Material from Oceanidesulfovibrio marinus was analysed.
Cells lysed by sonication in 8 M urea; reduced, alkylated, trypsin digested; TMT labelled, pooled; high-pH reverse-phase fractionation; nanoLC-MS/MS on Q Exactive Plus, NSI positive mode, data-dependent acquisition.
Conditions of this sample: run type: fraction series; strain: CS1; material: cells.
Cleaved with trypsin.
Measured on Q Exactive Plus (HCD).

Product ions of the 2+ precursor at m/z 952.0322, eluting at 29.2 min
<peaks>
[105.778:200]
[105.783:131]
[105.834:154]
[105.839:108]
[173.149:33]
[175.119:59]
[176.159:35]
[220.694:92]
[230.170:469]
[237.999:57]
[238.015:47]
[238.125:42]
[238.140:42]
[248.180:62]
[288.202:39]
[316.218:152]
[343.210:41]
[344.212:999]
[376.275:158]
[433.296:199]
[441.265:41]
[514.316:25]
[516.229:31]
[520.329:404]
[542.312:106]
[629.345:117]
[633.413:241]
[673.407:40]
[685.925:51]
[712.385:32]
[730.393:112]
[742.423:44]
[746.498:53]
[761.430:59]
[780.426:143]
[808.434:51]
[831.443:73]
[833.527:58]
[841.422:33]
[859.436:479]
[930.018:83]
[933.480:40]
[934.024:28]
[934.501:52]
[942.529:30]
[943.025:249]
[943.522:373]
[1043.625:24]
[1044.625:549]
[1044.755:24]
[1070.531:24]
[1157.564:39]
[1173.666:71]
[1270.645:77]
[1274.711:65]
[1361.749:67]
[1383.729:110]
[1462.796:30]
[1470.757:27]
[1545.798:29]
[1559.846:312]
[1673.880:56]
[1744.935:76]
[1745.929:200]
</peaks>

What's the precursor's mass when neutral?
1902.050 Da; that is (m/z − 1.00728) times 2.

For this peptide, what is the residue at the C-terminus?
It is lysine (K).

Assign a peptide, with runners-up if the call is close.
[+229.1629]-NPTSTEPNSIISGK[+229.1629]
Probability: 0.99

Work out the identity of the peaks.
- 376.275: y1
- 433.296: y2
- 520.329: y3
- 633.413: y4
- 746.498: y5
- 833.527: y6
- 1044.625: y8
- 1173.666: y9
- 1274.711: y10
- 1361.749: y11
- 1462.796: y12
- 1559.846: y13
- 780.426: y13(2+)
- 344.212: b1
- 441.265: b2
- 542.312: b3
- 629.345: b4
- 730.393: b5
- 859.436: b6
- 1070.531: b8
- 1157.564: b9
- 1270.645: b10
- 1383.729: b11
- 1470.757: b12
- 712.385: b5-H2O
- 841.422: b6-H2O
- 316.218: a1
- 514.316: a3
- 831.443: a6
- 943.025: parent-H2O(2+)
- 943.522: parent-NH3(2+)
- 516.229: internal PTSTE
- 230.170: tag ion

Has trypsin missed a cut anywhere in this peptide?
No.

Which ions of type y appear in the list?
y1, y2, y3, y4, y5, y6, y8, y9, y10, y11, y12 and y13.